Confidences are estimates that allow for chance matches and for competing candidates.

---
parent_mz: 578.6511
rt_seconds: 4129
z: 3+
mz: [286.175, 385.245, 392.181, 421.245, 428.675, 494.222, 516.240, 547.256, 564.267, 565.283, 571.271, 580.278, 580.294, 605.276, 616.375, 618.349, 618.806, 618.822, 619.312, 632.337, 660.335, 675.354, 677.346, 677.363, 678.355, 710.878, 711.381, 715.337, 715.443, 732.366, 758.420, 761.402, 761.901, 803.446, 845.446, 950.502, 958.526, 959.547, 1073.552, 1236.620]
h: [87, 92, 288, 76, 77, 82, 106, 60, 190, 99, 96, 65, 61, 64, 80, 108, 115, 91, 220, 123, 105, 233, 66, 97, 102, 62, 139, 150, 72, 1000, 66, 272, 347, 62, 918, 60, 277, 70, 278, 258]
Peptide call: VITAIYDLLGEENRK
Reliability: confident, 99%
Molecular formula: C77H128N20O25
Theoretical neutral mass: 1732.9359 Da
Precursor error: -2.6 ppm
Matched intensity: 65%
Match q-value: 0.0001
Neutral mass: 1732.931 Da
Order not shown by the fragments: V1-I2, E11-K15
Peaks accounted for: 286.175 int. ITA | 385.245 b4 | 392.181 int. IYD | 618.822 y10++ | 675.354 y5 | 710.878 y12++ | 715.337 y6-NH3 | 732.366 y6 | 758.420 b7-H2O | 761.402 y13++ | 761.901 y13++ isotope | 845.446 y7 | 958.526 y8 | 1073.552 y9 | 1236.620 y10

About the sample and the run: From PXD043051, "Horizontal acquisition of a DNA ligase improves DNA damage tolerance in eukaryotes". The sample analysed here came from Adineta vaga. Conditions of this sample: material: whole animal soluble protein extract. Digested with trypsin. Instrument | timsTOF Pro.